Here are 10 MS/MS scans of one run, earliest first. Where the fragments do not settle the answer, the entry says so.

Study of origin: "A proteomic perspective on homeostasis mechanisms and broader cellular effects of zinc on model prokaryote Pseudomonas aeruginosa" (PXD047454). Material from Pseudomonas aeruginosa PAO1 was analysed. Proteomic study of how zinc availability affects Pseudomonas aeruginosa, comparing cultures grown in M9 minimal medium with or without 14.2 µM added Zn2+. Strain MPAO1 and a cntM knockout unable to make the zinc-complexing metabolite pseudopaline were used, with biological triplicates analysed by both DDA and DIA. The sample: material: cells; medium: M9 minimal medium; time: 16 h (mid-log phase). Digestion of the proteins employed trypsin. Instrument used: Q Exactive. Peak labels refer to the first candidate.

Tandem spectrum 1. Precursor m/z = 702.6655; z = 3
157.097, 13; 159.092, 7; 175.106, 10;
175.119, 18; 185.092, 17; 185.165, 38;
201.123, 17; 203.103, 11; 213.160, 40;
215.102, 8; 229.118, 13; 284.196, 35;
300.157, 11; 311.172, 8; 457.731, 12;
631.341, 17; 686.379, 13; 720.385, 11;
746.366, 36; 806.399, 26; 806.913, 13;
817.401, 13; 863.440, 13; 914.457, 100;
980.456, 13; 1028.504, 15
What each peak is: immonium W at 159.092; a2 at 175.106; y1 at 175.119; b2-H2O at 185.092; VE-CO internal at 201.123; b2 at 203.103; DV internal at 215.102; VE internal at 229.118; y8(2+) at 457.731; y5 at 631.341; y6 at 746.366; y7 at 817.401; y8 at 914.457; y9 at 1028.504
Best hit: TTANGGKDWFNPADVEVER (confidence 90%)
Calculated monoisotopic mass: 2104.9814 Da
Intensity explained: 56%
Taxon: Pseudomonas aeruginosa

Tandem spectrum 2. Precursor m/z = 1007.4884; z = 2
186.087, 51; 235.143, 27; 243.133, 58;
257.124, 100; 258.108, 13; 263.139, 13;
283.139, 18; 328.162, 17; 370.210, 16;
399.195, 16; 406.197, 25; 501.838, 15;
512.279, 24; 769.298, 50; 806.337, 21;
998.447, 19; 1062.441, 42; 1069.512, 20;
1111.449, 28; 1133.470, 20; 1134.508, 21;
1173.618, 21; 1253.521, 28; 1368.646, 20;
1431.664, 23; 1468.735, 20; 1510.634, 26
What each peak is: b2 at 186.087; b3 at 257.124; b4 at 370.210; b6 at 512.279; y6 at 806.337; y10 at 1062.441; y15 at 1431.664
Best hit: NAALAAAGGALAGGAAGYYM[Oxidation]EK (confidence 90%)
Calculated monoisotopic mass: 2012.9626 Da
Intensity explained: 37%
Taxon: Pseudomonas aeruginosa
Probably co-isolated: LEYVGEAAANLDGGYDDDK, charge 2, m/z 1007.94; its peaks: b2 at 243.133; b3 at 406.197; y7 at 769.298; y10 at 1111.449; y12 at 1253.521; y15 at 1510.634

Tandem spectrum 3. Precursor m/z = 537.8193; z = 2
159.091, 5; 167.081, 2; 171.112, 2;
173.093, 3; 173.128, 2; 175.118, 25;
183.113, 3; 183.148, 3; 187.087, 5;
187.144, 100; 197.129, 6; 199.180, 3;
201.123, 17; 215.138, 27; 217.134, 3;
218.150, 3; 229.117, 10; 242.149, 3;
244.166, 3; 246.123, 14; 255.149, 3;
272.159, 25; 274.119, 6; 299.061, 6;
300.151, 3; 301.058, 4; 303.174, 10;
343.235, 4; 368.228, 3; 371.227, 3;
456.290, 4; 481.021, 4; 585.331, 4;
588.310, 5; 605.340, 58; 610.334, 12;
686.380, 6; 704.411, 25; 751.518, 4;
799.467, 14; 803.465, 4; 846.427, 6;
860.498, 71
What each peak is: LG internal at 171.112; y1 at 175.118; a2 at 187.144; b2-H2O at 197.129; b2 at 215.138; a3 at 244.166; b3 at 272.159; y5(2+) at 303.174; a4 at 343.235; b4 at 371.227; y5-NH3 at 588.310; y5 at 605.340; y6 at 704.411; y7 at 803.465; y8 at 860.498
Best hit: TLGVVPFSVR (confidence 99%)
Calculated monoisotopic mass: 1073.6233 Da
Intensity explained: 70%
Taxon: Pseudomonas aeruginosa

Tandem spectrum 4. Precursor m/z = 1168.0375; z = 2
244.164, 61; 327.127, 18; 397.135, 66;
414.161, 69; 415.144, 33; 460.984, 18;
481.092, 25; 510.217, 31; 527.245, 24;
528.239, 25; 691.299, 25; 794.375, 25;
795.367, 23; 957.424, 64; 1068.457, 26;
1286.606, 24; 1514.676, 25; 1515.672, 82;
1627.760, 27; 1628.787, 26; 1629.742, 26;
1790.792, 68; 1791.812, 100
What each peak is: y2 at 244.164; b3-H2O at 327.127; b4-H2O at 414.161; b4-NH3 at 415.144; b5-H2O at 527.245; b5-NH3 at 528.239; b6-NH3 at 691.299; y7 at 794.375; y8 at 957.424; y9-NH3 at 1068.457; y13 at 1514.676; y14 at 1627.760; y15 at 1790.792
Best hit: QTDSIYLDNSIQYSDFNSPK (confidence 90%)
Calculated monoisotopic mass: 2334.0652 Da
Intensity explained: 54%
Taxon: Pseudomonas aeruginosa

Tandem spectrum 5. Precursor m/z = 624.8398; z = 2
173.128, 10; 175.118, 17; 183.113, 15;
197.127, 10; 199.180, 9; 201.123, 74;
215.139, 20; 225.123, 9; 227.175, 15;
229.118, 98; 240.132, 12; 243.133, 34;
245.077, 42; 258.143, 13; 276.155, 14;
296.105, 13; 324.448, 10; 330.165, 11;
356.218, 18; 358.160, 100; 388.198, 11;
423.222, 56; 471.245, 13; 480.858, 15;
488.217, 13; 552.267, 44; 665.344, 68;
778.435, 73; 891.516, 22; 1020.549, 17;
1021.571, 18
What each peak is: LL-CO internal at 199.180; a2 at 201.123; EL-CO internal at 215.139; EL-H2O internal at 225.123; LL internal at 227.175; b2 at 229.118; EL internal at 243.133; DE internal at 245.077; y2-H2O at 258.143; y2 at 276.155; a3 at 330.165; ELL internal at 356.218; b3 at 358.160; y3 at 423.222; b4 at 471.245; y4 at 552.267; y5 at 665.344; y6 at 778.435; y7 at 891.516; y8 at 1020.549
Best hit: LDELLLEFEK (confidence 99%)
Calculated monoisotopic mass: 1247.6649 Da
Intensity explained: 84%
Taxon: Pseudomonas aeruginosa

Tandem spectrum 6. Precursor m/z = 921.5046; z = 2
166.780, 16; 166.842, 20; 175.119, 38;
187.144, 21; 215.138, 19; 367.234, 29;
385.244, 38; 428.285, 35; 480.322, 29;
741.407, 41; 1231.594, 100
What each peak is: IT-CO internal at 187.144; IT internal at 215.138; b4-H2O at 367.234; b4 at 385.244; y4 at 428.285; b5-H2O at 480.322; y7 at 741.407; y12 at 1231.594
Best hit: LGITLISMTGNPESPLAK (confidence 60%)

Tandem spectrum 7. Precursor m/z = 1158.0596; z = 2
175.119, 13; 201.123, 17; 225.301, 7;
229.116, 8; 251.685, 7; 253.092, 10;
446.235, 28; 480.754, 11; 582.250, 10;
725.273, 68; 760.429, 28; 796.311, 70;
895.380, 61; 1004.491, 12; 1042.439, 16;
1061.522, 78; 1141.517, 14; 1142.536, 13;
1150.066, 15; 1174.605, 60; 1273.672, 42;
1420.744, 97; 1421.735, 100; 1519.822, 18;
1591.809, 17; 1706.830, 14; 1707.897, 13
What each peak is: y1 at 175.119; a2 at 201.123; b2 at 229.116; DH internal at 253.092; b6 at 725.273; y7 at 760.429; b7 at 796.311; b8 at 895.380; y9 at 1004.491; b9 at 1042.439; y10 at 1061.522; b10 at 1141.517; y11 at 1174.605; y12 at 1273.672; y13 at 1420.744; y13 isotope at 1421.735; y14 at 1519.822
Best hit: DIEDHDAVFVLGEDLTQTAAR (confidence 99%)
Calculated monoisotopic mass: 2314.1077 Da
Intensity explained: 84%
Taxon: Pseudomonas aeruginosa

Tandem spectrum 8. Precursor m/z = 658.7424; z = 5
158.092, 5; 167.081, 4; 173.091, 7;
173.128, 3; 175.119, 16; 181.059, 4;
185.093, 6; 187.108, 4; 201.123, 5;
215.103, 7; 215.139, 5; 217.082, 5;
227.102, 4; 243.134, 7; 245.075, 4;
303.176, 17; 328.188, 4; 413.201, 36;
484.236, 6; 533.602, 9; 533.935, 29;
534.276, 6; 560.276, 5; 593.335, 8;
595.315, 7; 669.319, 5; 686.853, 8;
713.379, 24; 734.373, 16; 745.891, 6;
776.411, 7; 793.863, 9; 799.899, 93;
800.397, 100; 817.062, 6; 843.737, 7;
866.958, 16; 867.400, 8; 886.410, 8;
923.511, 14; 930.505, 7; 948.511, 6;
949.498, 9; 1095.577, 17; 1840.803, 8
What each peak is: y1-NH3 at 158.092; b2 at 173.091; y1 at 175.119; y2 at 303.176; PSLD internal at 413.201; PSLDA internal at 484.236; y13(3+) at 533.602; y11(2+) at 686.853; y13(2+) at 799.899; y13(2+) isotope at 800.397; b9-H2O at 930.505; b9 at 948.511; b10 at 1095.577
Best hit: TAPLHLDSLFPSLDAIPEQYRPDAPIEQR (confidence 90%)
Calculated monoisotopic mass: 3288.6779 Da
Intensity explained: 55%
Taxon: Pseudomonas aeruginosa

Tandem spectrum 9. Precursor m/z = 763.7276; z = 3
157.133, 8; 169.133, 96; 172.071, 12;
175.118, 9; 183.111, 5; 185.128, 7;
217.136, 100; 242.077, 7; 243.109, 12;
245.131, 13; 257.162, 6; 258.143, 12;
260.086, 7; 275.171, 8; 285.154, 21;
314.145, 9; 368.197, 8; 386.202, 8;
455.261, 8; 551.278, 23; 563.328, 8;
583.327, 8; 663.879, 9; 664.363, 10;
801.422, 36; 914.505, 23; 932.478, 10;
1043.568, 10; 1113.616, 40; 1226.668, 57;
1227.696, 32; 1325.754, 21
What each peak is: LA-CO internal at 157.133; LA internal at 185.128; a2 at 217.136; DGS-H2O internal at 242.077; NQ internal at 243.109; b2 at 245.131; y2-NH3 at 258.143; DGS internal at 260.086; y2 at 275.171; ANQ internal at 314.145; y3-H2O at 386.202; NQVL internal at 455.261; y4 at 551.278; y5 at 664.363; y6 at 801.422; y7 at 914.505; y9 at 1113.616; y10 at 1226.668; y11 at 1325.754
Best hit: IMDGSFANQVLAQIHLFEQK (confidence 90%)
Calculated monoisotopic mass: 2288.1623 Da
Intensity explained: 64%
Taxon: Pseudomonas aeruginosa

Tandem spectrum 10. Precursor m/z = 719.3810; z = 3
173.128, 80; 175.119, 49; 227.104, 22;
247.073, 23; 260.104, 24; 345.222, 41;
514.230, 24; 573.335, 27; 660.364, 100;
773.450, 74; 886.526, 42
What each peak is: y1 at 175.119; b2 at 247.073; y3 at 345.222; b5 at 514.230; y5 at 573.335; y6 at 660.364; y7 at 773.450; y8 at 886.526
Best hit: MDLGPASQEVELLLSVEGIR (confidence 90%)
Calculated monoisotopic mass: 2155.1195 Da
Intensity explained: 75%
Taxon: Pseudomonas aeruginosa